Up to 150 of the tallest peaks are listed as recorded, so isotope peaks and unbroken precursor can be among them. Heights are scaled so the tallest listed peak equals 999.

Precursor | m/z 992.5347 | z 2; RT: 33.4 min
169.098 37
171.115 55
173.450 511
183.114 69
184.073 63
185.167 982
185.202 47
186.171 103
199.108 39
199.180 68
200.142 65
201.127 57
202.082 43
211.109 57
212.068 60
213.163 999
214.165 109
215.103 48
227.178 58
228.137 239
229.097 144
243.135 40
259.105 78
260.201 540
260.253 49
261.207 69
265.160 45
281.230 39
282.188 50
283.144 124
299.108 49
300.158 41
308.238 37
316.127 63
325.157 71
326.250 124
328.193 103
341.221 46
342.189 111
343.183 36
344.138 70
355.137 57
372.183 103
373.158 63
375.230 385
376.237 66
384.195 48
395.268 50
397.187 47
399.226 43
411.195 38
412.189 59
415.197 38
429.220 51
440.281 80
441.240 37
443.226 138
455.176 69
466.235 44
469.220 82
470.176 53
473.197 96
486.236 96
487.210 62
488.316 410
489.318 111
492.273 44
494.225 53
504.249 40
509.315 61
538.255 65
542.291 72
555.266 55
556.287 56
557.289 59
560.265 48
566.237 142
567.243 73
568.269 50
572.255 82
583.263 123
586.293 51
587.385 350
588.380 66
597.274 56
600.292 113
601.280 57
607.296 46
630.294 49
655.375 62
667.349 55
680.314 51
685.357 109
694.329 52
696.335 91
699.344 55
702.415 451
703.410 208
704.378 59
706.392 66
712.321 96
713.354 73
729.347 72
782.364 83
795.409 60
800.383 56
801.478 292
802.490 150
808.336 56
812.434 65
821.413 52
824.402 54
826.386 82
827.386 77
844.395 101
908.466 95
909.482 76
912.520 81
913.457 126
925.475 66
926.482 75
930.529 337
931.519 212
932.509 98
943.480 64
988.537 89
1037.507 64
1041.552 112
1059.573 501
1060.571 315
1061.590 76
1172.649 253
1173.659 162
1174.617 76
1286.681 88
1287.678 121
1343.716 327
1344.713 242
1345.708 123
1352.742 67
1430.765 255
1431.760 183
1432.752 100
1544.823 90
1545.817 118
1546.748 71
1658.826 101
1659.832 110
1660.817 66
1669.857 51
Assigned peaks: 260.201 is y2 +LK, 375.230 is y3 +D, 488.316 is y4 +L, 587.385 is y5 +V, 702.415 is y6 +D, 801.478 is y7 +V, 930.529 is y8 +E, 1059.573 is y9 +E, 1172.649 is y10 +L, 1286.681 is y11 +N, 1343.716 is y12 +G, 1430.765 is y13 +S, 1544.823 is y14 +N, 1658.826 is y15 +N, 213.163 is b2 +VI, 326.250 is b3 +L, 812.434 is b8, 912.520 is y8-18, 1041.552 is y9-18, 821.413 is y15-17^2+, 308.238 is b3-18, 795.409 is b8-17, 185.167 is a2, 200.142 is internal-LN-28, 227.178 is internal-IL, 228.137 is internal-LN, 229.097 is internal-NN, 316.127 is internal-NNS, 328.193 is internal-DVL, 341.221 is internal-ILN, 372.183 is internal-LEE, 473.197 is internal-EEVD, 186.171 is a2 13C, 214.165 is b2 13C, 261.207 is y2 13C, 489.318 is y4 13C, 1060.571 is y9 13C, 1173.659 is y10 13C, 1287.678 is y11 13C, 1344.713 is y12 13C, 1345.708 is y12 13C2, 1431.760 is y13 13C, 1432.752 is y13 13C2, 1545.817 is y14 13C, 1659.832 is y15 13C
Rank 1: VILNNSGNLEEVDVLDLK
Confidence: near certain, 99%
Modified residues: none
Molecular formula: C86H146N22O31
Monoisotopic mass: 1983.0524 Da
Share of listed intensity explained: 56%
Cleavages seen: 15 of 17
Source protein: Thiamine biosynthesis protein (HMPREF0397_0208, D5RAH3)
Residues whose order the peaks leave open: V1-I2, L17-K18

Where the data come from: This sample is of Fusobacterium nucleatum subsp. nucleatum ATCC 23726 origin. Experimental condition: strain: ATCC 23726. Enzymatic digestion was performed using trypsin. The spectra come from Orbitrap Fusion, and fragmentation was by HCD.